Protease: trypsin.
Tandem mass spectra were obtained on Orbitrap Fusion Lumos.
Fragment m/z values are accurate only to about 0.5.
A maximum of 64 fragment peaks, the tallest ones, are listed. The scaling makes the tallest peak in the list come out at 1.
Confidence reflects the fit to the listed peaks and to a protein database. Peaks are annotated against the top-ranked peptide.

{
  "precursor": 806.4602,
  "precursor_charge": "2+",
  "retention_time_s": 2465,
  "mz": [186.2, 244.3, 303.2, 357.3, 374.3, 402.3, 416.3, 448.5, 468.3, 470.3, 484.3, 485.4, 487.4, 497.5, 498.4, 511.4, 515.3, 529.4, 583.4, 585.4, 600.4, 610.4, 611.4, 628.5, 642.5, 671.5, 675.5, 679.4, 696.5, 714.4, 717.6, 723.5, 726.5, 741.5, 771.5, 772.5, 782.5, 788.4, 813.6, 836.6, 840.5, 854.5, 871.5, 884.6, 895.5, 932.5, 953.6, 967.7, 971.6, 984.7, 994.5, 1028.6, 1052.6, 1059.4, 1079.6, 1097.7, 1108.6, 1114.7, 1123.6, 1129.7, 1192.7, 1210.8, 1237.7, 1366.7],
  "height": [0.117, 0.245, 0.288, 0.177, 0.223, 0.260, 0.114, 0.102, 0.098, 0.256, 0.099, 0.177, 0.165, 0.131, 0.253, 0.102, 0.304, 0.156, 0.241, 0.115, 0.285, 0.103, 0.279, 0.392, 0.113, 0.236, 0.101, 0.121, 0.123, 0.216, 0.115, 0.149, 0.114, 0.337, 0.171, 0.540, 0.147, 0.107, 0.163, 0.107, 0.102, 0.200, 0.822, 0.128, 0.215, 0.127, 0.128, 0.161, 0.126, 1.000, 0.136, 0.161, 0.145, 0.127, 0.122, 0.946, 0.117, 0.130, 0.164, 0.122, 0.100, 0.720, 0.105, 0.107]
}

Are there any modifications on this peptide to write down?
No, none.

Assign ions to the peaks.
y2 +PK at 244.3 | y3 +L at 357.3 | y4 +Q at 485.4 | y5 +D at 600.4 | y6 +A at 671.5 | y7 +T at 772.5 | y8 +V at 871.5 | y9 +I at 984.7 | y10 +L at 1097.7 | y11 +L at 1210.8 | b3 +GMN at 303.2 | b4 +V at 402.3 | b5 +L at 515.3 | b6 +L at 628.5 | b7 +I at 741.5 | b8 +V at 840.5 | y5-NH3 at 583.4 | y8-NH3 at 854.5 | b5-NH3 at 498.4 | b6-H2O at 610.4 | b6-NH3 at 611.4 | b7-H2O at 723.5 | b12-H2O at 1237.7 | a4 at 374.3 | a5 at 487.4

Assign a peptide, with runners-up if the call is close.
GMNVLLIVTADQLPK
Probability: 99%